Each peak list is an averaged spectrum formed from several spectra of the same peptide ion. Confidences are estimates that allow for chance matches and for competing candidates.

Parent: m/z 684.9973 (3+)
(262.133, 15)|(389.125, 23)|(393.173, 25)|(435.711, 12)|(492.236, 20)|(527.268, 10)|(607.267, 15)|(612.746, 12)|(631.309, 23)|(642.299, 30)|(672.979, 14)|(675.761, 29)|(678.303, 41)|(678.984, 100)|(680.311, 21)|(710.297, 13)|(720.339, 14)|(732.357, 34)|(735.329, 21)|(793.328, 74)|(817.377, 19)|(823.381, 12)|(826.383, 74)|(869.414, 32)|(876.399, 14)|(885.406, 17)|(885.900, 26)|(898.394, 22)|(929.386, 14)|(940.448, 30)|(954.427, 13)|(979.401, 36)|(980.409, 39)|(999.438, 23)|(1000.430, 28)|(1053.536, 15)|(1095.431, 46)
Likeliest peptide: EGSKPDEWALAHTFAEHK
Match probability: 0.99
Explained intensity: 45%
Peak identities: 631.309 = y5+, 732.357 = y6+, 869.414 = y7+, 940.448 = y8+, 1053.536 = y9+, 527.268 = y9++, 720.339 = y12++, 826.383 = y14++, 929.386 = b8+, 1000.430 = b9+, 885.406 = b16++, 817.377 = y14-H2O++, 876.399 = b16-H2O++, 678.984 = precursor-H2O+++, 885.900 = b16++ isotope

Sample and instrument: The sample under study is from Zea mays. The experiment used CID for fragmentation.